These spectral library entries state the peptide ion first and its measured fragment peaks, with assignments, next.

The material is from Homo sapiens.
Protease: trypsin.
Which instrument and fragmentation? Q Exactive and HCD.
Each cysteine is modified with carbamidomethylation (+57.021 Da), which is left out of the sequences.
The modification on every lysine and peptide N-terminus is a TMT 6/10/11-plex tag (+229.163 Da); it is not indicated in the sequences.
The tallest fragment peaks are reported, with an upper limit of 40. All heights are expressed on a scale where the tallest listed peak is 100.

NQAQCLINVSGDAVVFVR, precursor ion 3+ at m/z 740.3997
120.08 | 20 = F immonium / 136.08 | 18 / 175.12 | 15 = y1 / 187.14 | 17 / 218.08 | 38 / 226.12 | 24
230.17 | 98 = cleaved tag / 246.08 | 100 / 248.18 | 20 / 343.25 | 17 / 370.70 | 16 / 376.28 | 53
381.14 | 96 / 409.14 | 59 / 416.20 | 14 / 472.27 | 17 = b2 / 485.79 | 14 / 504.33 | 23
543.31 | 20 = b3 / 545.32 | 14 / 559.32 | 47 / 591.25 | 18 / 599.85 | 24 / 608.86 | 55
619.36 | 16 / 635.37 | 94 / 644.37 | 91 / 671.37 | 26 = b4 / 690.43 | 18 = y6 / 700.92 | 29
734.39 | 18 / 749.42 | 27 / 831.40 | 28 = b5 / 834.15 | 15 / 856.49 | 23 / 862.48 | 14 = y8
944.48 | 18 = b6 / 949.51 | 25 = y9 / 1162.62 | 14 = y11 / 1250.22 | 51
Assignment confidence: firm

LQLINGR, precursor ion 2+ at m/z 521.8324
120.08 | 24 / 158.09 | 18 = y1-NH3 / 167.06 | 8 / 175.12 | 54 = y1 / 188.16 | 9 / 215.11 | 7 = y2-NH3
230.17 | 96 = cleaved tag / 232.14 | 8 = y2 / 248.18 | 31 / 273.21 | 17 / 299.06 | 14 / 301.06 | 20
301.21 | 14 / 305.16 | 8 / 315.26 | 18 = a1 / 329.16 | 12 = y3-NH3 / 343.25 | 30 = b1 / 376.28 | 17
391.21 | 7 / 471.31 | 47 = b2 / 488.79 | 26 / 489.29 | 100 / 501.32 | 8 / 502.33 | 11
556.40 | 11 = a3 / 572.35 | 8 = y5 / 584.36 | 9 / 584.40 | 41 = b3 / 585.36 | 11 / 635.33 | 9
655.40 | 10 / 656.40 | 11 / 697.48 | 11 = b4 / 700.41 | 18 = y6 / 813.50 | 9 / 819.45 | 13
820.45 | 26 / 884.53 | 23 / 885.53 | 39 / 888.54 | 23
Assignment confidence: firm